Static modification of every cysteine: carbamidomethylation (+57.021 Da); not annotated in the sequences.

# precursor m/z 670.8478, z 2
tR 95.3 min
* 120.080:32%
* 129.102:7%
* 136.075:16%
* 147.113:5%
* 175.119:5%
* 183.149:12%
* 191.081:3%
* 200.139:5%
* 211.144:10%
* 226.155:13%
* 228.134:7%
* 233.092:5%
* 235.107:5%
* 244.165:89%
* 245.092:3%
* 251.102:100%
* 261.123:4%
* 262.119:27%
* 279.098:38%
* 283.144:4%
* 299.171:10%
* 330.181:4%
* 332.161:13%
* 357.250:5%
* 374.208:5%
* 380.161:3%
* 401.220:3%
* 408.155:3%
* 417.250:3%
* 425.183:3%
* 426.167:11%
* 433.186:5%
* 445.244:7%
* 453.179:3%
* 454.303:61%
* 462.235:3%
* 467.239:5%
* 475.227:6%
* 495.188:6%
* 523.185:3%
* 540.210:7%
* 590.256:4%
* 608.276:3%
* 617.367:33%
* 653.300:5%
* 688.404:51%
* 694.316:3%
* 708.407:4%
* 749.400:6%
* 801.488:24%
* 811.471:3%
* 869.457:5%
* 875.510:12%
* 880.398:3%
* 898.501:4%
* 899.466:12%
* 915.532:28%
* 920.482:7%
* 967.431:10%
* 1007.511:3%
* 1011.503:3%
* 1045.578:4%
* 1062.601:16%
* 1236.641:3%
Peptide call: DYFNIAYPLPK
Confidence in the match: 0.99
Molecular formula: C66H93N13O17
Explained intensity: 83%
Cleavages seen: 9 of 10
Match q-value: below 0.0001
Measured neutral mass: 1339.681 Da
Stretches of unproven order: D1-Y2
Fragment annotation: 147.113: y1 | 244.165: y2 | 357.250: y3 | 454.303: y4 | 617.367: y5 | 688.404: y6 | 801.488: y7 | 915.532: y8 | 1062.601: y9 | 279.098: b2 | 426.167: b3 | 540.210: b4 | 653.300: b5 | 129.102: y1-H2O | 226.155: y2-H2O | 898.501: y8-NH3 | 1045.578: y9-NH3 | 408.155: b3-H2O | 523.185: b4-NH3 | 251.102: a2 | 183.149: internal PL-CO | 200.139: internal NI-CO | 211.144: internal PL | 228.134: internal NI | 235.107: internal AY | 261.123: internal YP | 262.119: internal FN | 299.171: internal NIA | 332.161: internal AYP | 374.208: internal YPL | 425.183: internal YFN | 445.244: internal IAYP | 462.235: internal NIAY | 120.080: immonium F | 136.075: immonium Y

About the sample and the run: The sample: organism: Cuerna striata; material: spermatostyles (pooled from several males); extract: SDS-PAGE gel slice, in-gel tryptic digest; fraction: gel slice 2. Protein digestion was performed with trypsin. Which instrument? Orbitrap Fusion Lumos.